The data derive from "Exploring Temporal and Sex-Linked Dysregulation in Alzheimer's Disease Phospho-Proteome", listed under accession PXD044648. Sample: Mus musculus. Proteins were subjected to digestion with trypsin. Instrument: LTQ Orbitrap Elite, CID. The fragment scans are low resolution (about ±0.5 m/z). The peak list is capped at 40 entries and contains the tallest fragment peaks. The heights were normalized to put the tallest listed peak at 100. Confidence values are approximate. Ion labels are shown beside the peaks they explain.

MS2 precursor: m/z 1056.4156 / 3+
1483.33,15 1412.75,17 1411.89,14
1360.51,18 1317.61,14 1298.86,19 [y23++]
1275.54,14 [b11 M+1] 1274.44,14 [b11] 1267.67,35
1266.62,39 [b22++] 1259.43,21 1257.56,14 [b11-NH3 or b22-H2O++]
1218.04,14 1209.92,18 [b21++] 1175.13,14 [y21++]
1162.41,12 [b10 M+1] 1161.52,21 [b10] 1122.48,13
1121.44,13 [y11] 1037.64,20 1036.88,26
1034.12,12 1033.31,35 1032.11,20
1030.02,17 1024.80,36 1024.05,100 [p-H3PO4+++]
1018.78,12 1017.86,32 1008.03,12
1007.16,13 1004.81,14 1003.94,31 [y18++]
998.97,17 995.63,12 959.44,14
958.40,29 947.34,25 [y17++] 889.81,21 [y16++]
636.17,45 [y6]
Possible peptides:
1. MNVPETM(+15.99)NEVLDMS(+79.97)DDEGEDAITGDTDK (0.70)
2. M(+15.99)NVPETMNEVLDMS(+79.97)DDEGEDAITGDTDK (0.20)